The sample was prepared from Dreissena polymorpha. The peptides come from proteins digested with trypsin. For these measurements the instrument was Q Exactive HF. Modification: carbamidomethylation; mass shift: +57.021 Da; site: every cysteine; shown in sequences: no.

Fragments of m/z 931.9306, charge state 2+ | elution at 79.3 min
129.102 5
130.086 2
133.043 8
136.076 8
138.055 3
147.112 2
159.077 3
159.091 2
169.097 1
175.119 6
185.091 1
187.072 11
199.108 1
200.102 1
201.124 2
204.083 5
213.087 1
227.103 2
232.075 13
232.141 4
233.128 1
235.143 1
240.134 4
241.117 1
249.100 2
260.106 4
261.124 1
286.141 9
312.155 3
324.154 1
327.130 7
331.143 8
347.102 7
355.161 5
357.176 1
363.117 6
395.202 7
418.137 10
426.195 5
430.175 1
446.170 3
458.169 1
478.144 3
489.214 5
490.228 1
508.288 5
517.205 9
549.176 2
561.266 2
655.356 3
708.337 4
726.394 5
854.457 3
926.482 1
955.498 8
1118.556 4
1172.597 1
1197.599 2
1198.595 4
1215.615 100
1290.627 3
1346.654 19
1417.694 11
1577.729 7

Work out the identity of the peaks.
1215.615: y10+
1346.654: y11+
232.075: int(CA)
1417.694: y12+
187.072: b2+
517.205: b5+
286.141: b3+
955.498: y8+
331.143: int(AVC)
136.076: immonium Y
133.043: immonium C(cam)
395.202: y3+
1577.729: y13+
175.119: y1+
363.117: int(CAM)
726.394: y6+
489.214: a5+
508.288: y4+
1118.556: y9+
232.141: y2+
260.106: int(VC)
1198.595: y10-NH3+
708.337: int(PYTQAF)
655.356: y5+
446.170: b4+
159.077: a2+
854.457: y7+
1197.599: y10-H2O+
561.266: int(PYTQA)
261.124: int(PY)
490.228: int(PYTQ)
233.128: int(PY-CO)
200.102: int(QA)

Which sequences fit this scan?
DAVCAMPYTQAFIYGR, 99%

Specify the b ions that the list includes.
b2, b3, b4 and b5.